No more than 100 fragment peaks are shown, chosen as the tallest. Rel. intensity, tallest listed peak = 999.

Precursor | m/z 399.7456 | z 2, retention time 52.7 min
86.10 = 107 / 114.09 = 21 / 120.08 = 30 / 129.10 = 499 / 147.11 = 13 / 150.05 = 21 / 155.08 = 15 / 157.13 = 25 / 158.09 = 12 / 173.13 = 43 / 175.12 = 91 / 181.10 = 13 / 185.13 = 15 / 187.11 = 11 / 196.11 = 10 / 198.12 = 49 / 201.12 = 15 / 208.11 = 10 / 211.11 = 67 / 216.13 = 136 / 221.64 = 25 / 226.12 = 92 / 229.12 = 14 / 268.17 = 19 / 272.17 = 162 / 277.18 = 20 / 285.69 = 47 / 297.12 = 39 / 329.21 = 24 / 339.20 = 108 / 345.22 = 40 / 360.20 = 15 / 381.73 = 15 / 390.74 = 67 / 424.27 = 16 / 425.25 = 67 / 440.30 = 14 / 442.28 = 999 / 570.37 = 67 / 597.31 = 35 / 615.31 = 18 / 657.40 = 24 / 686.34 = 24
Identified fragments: 86.10 is immonium L/I | 114.09 is a1 | 155.08 is PG internal | 158.09 is y1-NH3 | 175.12 is y1 | 198.12 is SK-H2O internal | 201.12 is a2 | 211.11 is b2-H2O | 216.13 is SK internal | 221.64 is y4²⁺ | 229.12 is b2 | 268.17 is PGL internal | 277.18 is y5-NH3²⁺ | 285.69 is y5²⁺ | 329.21 is y6²⁺ | 339.20 is b3-H2O | 345.22 is y3 | 390.74 is prec-H2O²⁺ | 424.27 is y4-H2O | 425.25 is y4-NH3 | 442.28 is y4 | 570.37 is y5 | 657.40 is y6
Plausible peptides:
#1 [+27.9949]-ISKPGLR (90%)
Modifications: formylation on the N-terminus | Monoisotopic mass: 797.4759 Da | Mass error: +0.9 ppm | Share of listed intensity explained: 65% | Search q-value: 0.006 | Measured neutral mass: 797.477 Da

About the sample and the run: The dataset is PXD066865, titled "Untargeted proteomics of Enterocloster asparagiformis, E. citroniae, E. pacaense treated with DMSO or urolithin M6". The sample: material: cell lysate; treatment: vehicle (DMSO); time: 4 h. Digestion enzyme: trypsin. Instrument = Orbitrap Fusion.